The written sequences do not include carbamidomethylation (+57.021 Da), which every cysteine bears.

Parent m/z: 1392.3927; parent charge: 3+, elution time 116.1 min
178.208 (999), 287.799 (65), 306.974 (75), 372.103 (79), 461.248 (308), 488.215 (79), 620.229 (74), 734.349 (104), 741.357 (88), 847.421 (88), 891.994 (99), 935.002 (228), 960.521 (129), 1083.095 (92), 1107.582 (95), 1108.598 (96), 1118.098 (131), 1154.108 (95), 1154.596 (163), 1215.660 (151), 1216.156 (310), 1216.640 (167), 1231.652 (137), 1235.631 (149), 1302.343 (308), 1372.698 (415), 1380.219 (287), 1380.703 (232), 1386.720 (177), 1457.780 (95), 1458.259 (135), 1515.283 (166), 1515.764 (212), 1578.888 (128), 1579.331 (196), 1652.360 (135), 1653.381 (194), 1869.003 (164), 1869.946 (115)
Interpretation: LGTPDFQLFKNGVAQEPVHLDSPAIKHQFLLTGDTQGR
Posterior probability: 0.90
PTMs: none
Theoretical neutral mass: 4174.1600 Da
Error: -0.9 ppm
Bonds covered: 11 of 37
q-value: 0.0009
Residues the ladder does not order: L1-L8, F9-N11, G12-E16, P17-D21, S22-K26, T32-D34, T35-R38
Fragment matches: y_4 (461.248), PDFQ internal (488.215), y_7 (734.349), b_7-H2O (741.357), y_8 (847.421), y_17(2+) (935.002), y_9 (960.521), y_10 (1107.582), y_20-H2O(2+) (1108.598), b_21(2+) (1154.108), y_22(2+) (1215.660), y_22(2+) iso1 (1216.156), y_11 (1235.631), y_12 (1372.698), p-NH3(3+) (1386.720), y_27(2+) (1457.780), y_30(2+) (1652.360), y_17 (1869.003)

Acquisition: Sample organism: Macaca mulatta. Experimental condition: material: depleted plasma; health: cortical injury of primary motor cortex; time: 14 days after injury (before second infusion). Digestion enzyme: trypsin. The mass spectrometer used was Orbitrap Fusion Lumos, with HCD as the fragmentation method.